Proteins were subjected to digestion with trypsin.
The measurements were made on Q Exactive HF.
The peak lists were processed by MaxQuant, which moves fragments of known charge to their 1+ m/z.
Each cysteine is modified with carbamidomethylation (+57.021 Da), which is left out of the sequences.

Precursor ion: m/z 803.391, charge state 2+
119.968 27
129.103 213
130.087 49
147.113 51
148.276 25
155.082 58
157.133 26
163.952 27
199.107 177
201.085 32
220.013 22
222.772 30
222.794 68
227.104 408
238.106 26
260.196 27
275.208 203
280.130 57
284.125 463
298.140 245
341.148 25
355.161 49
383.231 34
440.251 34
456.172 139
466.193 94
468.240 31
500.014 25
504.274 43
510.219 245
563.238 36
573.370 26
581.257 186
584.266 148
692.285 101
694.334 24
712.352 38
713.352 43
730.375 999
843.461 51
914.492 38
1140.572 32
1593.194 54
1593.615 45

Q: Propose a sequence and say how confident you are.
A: [Gln->pyro-Glu]-QAPEGPEAIPENDKK
Estimated confidence: very strong, 99%

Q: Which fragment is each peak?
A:
mz,ion
129.103,y1-H2O
130.087,y1-NH3
147.113,y1
155.082,a2
275.208,y2
280.130,b3
284.125,internal-PEG
298.140,internal-APE
341.148,internal-PEN
355.161,internal-APEG
456.172,internal-PEND
466.193,b5
504.274,y4
510.219,internal-PEGPE
563.238,b6
581.257,internal-PEGPEA
584.266,internal-PENDK
692.285,b7
712.352,y13^2
713.352,y6-NH3
730.375,y6
843.461,y7
914.492,y8
1140.572,y10

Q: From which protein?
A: DUF300-domain-containing protein (SMACR_00851, A0A8S9A578), residues 471 to 485.

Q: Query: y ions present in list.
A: y1, y2, y4, y6, y7, y8, y10 and y13.

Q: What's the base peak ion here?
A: m/z 730.375 represents y6, namely the last 6 residues (PENDKK), charge 1+.